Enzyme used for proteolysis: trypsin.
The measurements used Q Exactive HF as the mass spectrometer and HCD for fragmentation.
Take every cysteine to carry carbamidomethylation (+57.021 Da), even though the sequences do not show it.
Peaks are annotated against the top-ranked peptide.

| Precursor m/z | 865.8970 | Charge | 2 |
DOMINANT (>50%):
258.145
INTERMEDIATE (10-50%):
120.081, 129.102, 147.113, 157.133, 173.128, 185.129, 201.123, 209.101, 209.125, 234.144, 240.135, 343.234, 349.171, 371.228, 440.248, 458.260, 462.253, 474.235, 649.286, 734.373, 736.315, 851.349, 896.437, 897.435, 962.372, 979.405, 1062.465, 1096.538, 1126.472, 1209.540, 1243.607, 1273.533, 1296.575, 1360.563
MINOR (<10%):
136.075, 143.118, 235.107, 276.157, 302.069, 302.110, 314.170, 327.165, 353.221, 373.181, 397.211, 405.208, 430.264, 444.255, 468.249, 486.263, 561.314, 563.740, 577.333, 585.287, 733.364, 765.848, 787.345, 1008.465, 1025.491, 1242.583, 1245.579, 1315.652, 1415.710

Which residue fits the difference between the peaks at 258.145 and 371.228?
Difference 113.083, in line with leucine or isoleucine (L/I) (residue mass 113.084).

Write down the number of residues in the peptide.
15 amino acid residues.

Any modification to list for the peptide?
Yes. The peptide carries the following: oxidation on M12.

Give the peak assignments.
120.081 = F immonium; 129.102 = y1-H2O; 147.113 = y1; 173.128 = a2; 201.123 = b2; 235.107 = int(SF); 240.135 = b3-H2O; 258.145 = b3; 276.157 = y2; 343.234 = a4; 353.221 = b4-H2O; 371.228 = b4; 430.264 = a5; 440.248 = b5-H2O; 458.260 = b5; 563.740 = y9^2+; 585.287 = y5-CH4SO; 649.286 = y5; 736.315 = y6; 765.848 = y13^2+; 787.345 = y7-CH4SO; 851.349 = y7; 962.372 = y8-NH3; 979.405 = y8; 1126.472 = y9; 1209.540 = y10-CH4SO; 1273.533 = y10; 1296.575 = y11-CH4SO; 1360.563 = y11

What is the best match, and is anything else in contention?
SLGLSFFQDSPM(ox)EEK
Assignment confidence: 0.99
Likely also present: ALETAFAQYGDVIDSK/2 at m/z 864.43, with 185.129 = b2; 234.144 = y2; 314.170 = b3; 349.171 = y3; 462.253 = y4; 896.437 = y8